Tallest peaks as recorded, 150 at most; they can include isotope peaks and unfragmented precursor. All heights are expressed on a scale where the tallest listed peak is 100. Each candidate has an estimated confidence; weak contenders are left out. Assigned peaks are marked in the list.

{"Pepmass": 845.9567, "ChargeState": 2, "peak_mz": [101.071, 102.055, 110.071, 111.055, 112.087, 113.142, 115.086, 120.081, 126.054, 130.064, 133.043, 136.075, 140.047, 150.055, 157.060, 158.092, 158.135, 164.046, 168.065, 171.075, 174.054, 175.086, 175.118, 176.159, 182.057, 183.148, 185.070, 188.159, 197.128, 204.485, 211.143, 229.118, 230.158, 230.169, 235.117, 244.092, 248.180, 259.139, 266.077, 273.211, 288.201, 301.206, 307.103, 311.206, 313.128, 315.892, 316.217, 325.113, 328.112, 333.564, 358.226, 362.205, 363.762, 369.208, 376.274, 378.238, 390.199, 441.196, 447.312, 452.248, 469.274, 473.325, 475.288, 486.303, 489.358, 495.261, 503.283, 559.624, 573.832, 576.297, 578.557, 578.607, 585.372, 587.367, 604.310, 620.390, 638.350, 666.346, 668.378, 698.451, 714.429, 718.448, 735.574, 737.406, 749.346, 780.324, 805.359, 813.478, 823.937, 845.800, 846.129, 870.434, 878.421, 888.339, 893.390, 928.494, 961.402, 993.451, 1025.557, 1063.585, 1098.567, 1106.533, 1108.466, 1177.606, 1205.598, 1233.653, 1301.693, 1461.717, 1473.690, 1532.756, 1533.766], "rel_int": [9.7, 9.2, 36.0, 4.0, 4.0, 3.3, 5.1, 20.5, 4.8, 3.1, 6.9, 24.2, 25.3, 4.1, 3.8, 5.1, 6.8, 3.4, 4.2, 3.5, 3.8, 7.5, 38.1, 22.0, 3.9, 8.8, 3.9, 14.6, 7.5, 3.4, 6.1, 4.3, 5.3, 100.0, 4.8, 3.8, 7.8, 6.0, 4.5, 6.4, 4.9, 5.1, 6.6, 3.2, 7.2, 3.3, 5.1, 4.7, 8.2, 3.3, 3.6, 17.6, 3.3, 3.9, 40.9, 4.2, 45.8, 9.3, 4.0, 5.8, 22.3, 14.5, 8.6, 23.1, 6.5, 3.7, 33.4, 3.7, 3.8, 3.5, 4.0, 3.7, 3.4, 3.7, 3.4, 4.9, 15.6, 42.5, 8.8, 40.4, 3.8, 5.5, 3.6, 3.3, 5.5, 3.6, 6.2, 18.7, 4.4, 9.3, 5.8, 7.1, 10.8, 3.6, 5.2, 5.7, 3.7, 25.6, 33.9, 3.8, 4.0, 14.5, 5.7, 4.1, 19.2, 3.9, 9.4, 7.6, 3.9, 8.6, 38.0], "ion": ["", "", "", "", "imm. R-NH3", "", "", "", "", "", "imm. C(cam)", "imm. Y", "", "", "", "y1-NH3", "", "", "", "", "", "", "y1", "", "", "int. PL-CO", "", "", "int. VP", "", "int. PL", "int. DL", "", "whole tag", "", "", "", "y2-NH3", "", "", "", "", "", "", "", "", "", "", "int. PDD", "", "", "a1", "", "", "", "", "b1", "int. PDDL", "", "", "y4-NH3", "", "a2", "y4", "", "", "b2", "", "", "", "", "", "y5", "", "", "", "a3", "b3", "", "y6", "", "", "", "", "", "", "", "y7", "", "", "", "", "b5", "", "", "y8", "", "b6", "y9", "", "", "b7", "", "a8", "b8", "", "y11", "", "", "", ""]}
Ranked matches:
* (tmt)-C(cam)LYPDDLVPLTR, probability 99%
PTMs: a TMT 6/10/11-plex tag on the N-terminus and carbamidomethylation on C1; Chemical formula: C73[13C]4H124N17[15N]O22S; Mass error: +1.5 ppm; Bond coverage: 9 of 11; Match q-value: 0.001; Neutral mass: 1689.899 Da; Residues whose order the peaks leave open: P9-T11

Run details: The sample material stems from Nematostella vectensis. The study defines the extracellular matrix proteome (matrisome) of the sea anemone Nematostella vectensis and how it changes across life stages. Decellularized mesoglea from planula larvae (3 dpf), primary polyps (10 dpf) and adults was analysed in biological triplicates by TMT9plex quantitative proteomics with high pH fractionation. Sample details: material: decellularized mesoglea (extracellular matrix). The sample was digested using trypsin. MS used: Q Exactive.